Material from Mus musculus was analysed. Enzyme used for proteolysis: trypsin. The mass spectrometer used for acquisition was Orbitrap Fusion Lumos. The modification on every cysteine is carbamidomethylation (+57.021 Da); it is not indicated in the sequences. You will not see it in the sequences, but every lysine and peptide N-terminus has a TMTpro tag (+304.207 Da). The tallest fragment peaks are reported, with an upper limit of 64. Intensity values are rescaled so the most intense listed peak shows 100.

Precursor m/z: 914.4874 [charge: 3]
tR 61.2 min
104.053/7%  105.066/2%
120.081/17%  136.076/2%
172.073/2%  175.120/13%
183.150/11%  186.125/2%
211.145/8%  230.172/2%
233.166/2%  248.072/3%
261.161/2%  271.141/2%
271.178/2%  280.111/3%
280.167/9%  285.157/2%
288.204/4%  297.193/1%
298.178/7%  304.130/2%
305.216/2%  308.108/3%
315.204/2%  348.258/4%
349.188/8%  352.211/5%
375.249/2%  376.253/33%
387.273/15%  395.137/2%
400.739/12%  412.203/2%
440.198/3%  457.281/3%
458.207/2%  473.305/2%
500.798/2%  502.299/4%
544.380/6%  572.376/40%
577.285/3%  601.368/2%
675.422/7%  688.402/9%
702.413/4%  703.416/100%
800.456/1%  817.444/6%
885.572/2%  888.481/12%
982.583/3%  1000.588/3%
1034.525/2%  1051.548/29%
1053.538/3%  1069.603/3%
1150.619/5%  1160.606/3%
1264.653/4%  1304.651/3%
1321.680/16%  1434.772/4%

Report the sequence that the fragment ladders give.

With a charge of 3+, the precursor at m/z 914.4874 amounts to 2740.440 Da as a neutral molecule.

y ions, from the C-terminus, starting at water plus a proton (19.018):
y1 175.120: +156.102 = R
y2 288.204: +113.084 = L/I
y3 387.273: +99.069 = V
y4 502.299: +115.026 = D
y5 601.368: +99.069 = V
y6 688.402: +87.034 = S
y7 817.444: +129.042 = E
y8 888.481: +71.037 = A
y9 1051.548: +163.067 = Y
y10 1150.619: +99.071 = V
y11 1264.653: +114.034 = N
y12 1321.680: +57.027 = G
y13 1434.772: +113.092 = L/I
Remainder from the last y ion to MH+: 1306.68 = a gap, left open

From the N-terminus, the b series, with one proton (1.007) as its origin:
b1 376.253: +375.246 = A with the terminal +304.21
b2 473.305: +97.052 = P
b3 572.376: +99.071 = V
b4 703.416: +131.040 = M
b? 1000.588: +297.172 = a gap, left open

Joining the ladders at b 1000.588 and y 1434.772: 307.09 = perhaps C(+57.02) + F (order unknown)

So far the sequence reads APVM[gap 297.172][gap 307.09]LGNVYAESVDVLR, with masses in place of the unread parts. L is written for L/I.

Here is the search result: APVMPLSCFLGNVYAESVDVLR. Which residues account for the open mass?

Gap 297.172 -> PLS (297.169)
Gap 307.09 -> C[+57.0215]F (307.099)
The peptide's calculated mass is 2740.425 Da.

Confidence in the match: firm
Fragment matches:
m/z 175.120: y1+
m/z 288.204: y2+
m/z 387.273: y3+
m/z 502.299: y4+
m/z 601.368: y5+
m/z 688.402: y6+
m/z 817.444: y7+
m/z 888.481: y8+
m/z 1051.548: y9+
m/z 1150.619: y10+
m/z 1264.653: y11+
m/z 1321.680: y12+
m/z 1434.772: y13+
m/z 376.253: b1+
m/z 473.305: b2+
m/z 572.376: b3+
m/z 703.416: b4+
m/z 1000.588: b7+
m/z 271.178: y2-NH3+
m/z 1034.525: y9-NH3+
m/z 1304.651: y12-NH3+
m/z 982.583: b7-H2O+
m/z 348.258: a1+
m/z 544.380: a3+
m/z 675.422: a4+
m/z 172.073: GN internal
m/z 183.150: PL-CO internal
m/z 211.145: PL internal
m/z 233.166: FL-CO internal
m/z 248.072: SC internal
m/z 261.161: FL internal
m/z 271.141: GNV internal
m/z 280.111: CF-CO internal
m/z 280.167: PLS-H2O internal
m/z 285.157: LGN internal
m/z 298.178: PLS internal
m/z 308.108: CF internal
m/z 395.137: SCF internal
m/z 458.207: PLSC internal
m/z 104.053: M immonium
m/z 120.081: F immonium
m/z 136.076: Y immonium
m/z 305.216: cleaved tag